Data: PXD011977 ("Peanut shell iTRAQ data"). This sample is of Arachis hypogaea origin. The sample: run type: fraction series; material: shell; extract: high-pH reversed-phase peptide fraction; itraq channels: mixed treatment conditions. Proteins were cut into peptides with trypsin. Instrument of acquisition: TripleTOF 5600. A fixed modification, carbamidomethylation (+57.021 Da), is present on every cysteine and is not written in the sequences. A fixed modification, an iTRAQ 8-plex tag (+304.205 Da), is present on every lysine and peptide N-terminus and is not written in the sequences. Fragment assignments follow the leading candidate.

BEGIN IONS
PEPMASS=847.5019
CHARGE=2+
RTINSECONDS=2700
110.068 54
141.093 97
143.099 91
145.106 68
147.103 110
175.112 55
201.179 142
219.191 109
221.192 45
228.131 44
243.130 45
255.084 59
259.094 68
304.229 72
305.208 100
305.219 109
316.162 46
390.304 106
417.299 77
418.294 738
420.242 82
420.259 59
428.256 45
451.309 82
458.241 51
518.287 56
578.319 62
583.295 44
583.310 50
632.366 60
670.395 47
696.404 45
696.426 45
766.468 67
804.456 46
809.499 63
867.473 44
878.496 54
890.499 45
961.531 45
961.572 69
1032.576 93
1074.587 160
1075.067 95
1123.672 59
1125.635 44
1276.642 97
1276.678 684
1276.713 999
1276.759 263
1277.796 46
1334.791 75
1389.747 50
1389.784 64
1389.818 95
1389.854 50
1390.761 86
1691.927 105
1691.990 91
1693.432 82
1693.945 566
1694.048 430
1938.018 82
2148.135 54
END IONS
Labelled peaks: 578.32 [y(5)] | 890.50 [y(8) +AQI] | 961.53 [y(9) +A] | 1032.58 [y(10) +A] | 1276.68 [y(12) +PF] | 418.29 [b(1) +L] | 390.30 [a(1)] | 458.24 [int(PFAAA)]
Suggested sequence: LPFAAAQIGQAFR, probability 0.90
PTMs: only the fixed ones
Molecular formula: C72[13C]7H124N21[15N]O19
Precursor mass error: +16.2 ppm
Share of listed intensity explained: 24%
Observed mass: 1692.989 Da